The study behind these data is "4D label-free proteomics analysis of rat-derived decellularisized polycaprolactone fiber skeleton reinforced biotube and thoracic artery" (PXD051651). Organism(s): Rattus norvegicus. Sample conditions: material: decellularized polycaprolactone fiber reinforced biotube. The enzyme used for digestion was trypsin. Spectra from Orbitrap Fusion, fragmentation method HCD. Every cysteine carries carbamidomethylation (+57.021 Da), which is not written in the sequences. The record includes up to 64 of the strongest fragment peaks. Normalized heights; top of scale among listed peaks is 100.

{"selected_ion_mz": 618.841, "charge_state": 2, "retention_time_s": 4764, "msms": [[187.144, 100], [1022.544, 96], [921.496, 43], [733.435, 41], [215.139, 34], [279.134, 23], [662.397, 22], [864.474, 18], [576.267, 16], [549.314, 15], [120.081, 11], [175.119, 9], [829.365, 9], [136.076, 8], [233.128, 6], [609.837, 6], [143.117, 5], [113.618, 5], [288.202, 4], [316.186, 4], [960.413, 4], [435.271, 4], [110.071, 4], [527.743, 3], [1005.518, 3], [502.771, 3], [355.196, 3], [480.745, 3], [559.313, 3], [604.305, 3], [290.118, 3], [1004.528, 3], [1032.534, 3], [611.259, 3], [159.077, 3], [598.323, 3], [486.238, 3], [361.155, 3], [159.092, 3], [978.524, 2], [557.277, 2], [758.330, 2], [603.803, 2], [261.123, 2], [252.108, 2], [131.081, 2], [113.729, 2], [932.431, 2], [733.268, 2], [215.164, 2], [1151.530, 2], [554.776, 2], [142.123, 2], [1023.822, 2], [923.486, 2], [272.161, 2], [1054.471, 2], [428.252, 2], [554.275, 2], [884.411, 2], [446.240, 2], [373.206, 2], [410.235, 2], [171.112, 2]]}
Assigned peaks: 175.119: y1, 288.202: y2, 435.271: y3, 549.314: y4, 662.397: y5, 733.435: y6, 864.474: y7, 921.496: y8, 1022.544: y9, 215.139: b2, 316.186: b3, 373.206: b4, 1004.528: y9-H2O, 1005.518: y9-NH3, 502.771: y9-H2O^2+, 559.313: y10-H2O^2+, 355.196: b4-H2O, 486.238: b5-H2O, 557.277: b6-H2O, 187.144: a2, 609.837: prec-H2O^2+, 131.081: int. TG-CO, 159.077: int. TG, 272.161: int. LTG, 290.118: int. TGM, 361.155: int. TGMA, 446.240: int. ALNF, 120.081: immonium F
Peptide call: TLTGMALNFIR
Reliability: very strong, 99%
Mods: none
Bonds covered: 9 of 10
Protein match: Collagen type XII alpha 1 chain (Col12a1, A0A0G2KAJ7)
Position in protein: 1276-1286
Species: Rattus norvegicus
Cleavage: one end was not made by the enzyme
Order taken from the database: T1-L2